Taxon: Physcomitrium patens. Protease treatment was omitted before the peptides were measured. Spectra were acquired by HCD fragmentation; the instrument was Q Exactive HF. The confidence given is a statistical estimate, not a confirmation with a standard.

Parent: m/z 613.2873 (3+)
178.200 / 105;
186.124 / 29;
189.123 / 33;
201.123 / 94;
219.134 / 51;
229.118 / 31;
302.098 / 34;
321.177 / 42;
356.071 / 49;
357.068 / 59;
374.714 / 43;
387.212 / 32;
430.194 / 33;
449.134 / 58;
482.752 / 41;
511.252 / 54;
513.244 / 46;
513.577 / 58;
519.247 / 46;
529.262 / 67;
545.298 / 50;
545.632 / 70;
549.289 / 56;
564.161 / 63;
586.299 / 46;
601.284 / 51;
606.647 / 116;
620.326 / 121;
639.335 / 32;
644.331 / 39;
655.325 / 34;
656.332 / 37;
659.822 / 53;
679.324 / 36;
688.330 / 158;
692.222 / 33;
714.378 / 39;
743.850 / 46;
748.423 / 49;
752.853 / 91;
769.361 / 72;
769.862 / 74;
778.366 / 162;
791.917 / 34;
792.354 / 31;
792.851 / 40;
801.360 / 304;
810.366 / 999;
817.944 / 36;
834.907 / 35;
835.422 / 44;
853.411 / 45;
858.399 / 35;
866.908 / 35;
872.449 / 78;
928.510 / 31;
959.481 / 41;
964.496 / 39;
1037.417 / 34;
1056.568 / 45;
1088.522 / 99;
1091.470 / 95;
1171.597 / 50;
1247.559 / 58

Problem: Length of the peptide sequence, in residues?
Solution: Its length is 17 residues.

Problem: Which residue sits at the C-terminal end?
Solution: Serine, symbol S.

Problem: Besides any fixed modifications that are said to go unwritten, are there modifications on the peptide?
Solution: The answer is yes: oxidation on M12.

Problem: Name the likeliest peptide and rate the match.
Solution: {"EDKGVGKTLQDM(ox)GEDLS": 0.99}

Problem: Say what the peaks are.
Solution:
int(KG) 186.124
y2-H2O 201.123
y2 219.134
int(DL) 229.118
int(GED) 302.098
b4 430.194
int(DM(ox)GE) 449.134
b5-H2O 511.252
b5 529.262
b11++ 586.299
b12++ 659.822
b13-H2O++ 679.324
b13++ 688.330
b7 714.378
b14-H2O++ 743.850
b14++ 752.853
b15-H2O++ 801.360
b15++ 810.366
b16-NH3++ 858.399
b16++ 866.908
b9 928.510
b10 1056.568
b11 1171.597